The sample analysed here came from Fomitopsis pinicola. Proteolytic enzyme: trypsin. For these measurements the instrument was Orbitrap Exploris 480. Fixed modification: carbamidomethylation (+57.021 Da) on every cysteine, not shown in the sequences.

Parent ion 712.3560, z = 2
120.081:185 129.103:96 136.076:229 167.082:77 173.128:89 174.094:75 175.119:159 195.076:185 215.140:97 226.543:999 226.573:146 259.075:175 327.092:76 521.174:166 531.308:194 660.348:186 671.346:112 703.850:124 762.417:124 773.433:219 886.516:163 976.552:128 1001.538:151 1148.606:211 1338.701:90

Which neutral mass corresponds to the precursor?
Evaluating 2 × (m/z − 1.00728) gives 1422.697 Da.

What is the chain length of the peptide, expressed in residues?
Number of residues: 11.

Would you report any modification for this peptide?
The answer is yes: oxidation on M2.

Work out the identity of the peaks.
imm F at 120.081, y1 at 175.119, b2-NH3 at 259.075, b4-NH3 at 521.174, y4 at 531.308, y5 at 660.348, precursor-NH3 2+ at 703.850, y6 at 773.433, y7 at 886.516, y8 at 1001.538, y9 at 1148.606

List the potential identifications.
1. QM[+15.9949]FDLLEGWLR | very strong

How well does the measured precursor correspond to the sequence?
The calculated m/z comes out at 712.3556, for an error of +0.6 ppm.